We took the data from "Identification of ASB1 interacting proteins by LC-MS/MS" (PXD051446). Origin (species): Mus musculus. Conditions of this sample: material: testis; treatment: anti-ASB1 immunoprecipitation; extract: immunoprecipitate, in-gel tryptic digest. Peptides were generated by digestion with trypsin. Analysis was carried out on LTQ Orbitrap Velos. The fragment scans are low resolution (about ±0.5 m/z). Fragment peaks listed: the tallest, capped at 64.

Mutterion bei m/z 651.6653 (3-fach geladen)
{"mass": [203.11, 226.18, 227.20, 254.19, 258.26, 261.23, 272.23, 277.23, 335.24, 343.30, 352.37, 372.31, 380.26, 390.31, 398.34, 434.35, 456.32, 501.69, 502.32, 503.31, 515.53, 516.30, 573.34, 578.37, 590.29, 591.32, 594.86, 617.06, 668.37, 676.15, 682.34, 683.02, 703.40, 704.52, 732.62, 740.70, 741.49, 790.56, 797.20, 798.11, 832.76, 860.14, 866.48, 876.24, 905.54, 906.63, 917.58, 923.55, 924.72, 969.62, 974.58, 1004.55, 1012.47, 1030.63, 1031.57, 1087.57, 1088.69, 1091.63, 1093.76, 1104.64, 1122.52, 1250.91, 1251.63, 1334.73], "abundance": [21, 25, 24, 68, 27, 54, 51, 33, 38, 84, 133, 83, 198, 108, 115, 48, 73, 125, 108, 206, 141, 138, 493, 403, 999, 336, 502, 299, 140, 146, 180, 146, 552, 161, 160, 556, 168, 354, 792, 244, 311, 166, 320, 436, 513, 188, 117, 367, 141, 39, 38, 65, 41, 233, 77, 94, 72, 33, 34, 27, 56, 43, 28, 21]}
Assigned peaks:
mz,ion
590.29,y5+
797.20,y14++
740.70,y13++
703.40,y6+
905.54,y8-H2O+
573.34,y5-NH3+
876.24,y16++
923.55,y8+
591.32,y5+ isotope
866.48,y7+
832.76,y15++
617.06,b12-H2O++
1030.63,b10+
503.31,y4+
906.63,y8-H2O+ isotope
682.34,b13++
704.52,y6+ isotope
676.15,y12++
924.72,y8+ isotope
352.37,y6++
917.58,b9+
390.31,y3+
1087.57,b11+
1031.57,b10+ isotope
456.32,b5-H2O+
1088.69,b11+ isotope
261.23,y2+
272.23,b3-H2O+
1012.47,b10-H2O+
1093.76,y10+
203.11,b2+
Putative IDs:
1. DSSALEKEGIGYLSLENK: 99%
Molecular formula: C84H137N21O32; Error: +0.1 ppm; Explained intensity: 68%; Protein: Centrosomal protein of 72 kDa (Cep72, Q9D3R3); Precursor neutral mass: 1951.974 Da; Order not shown by the fragments: D1-S2, K7-E8, N17-K18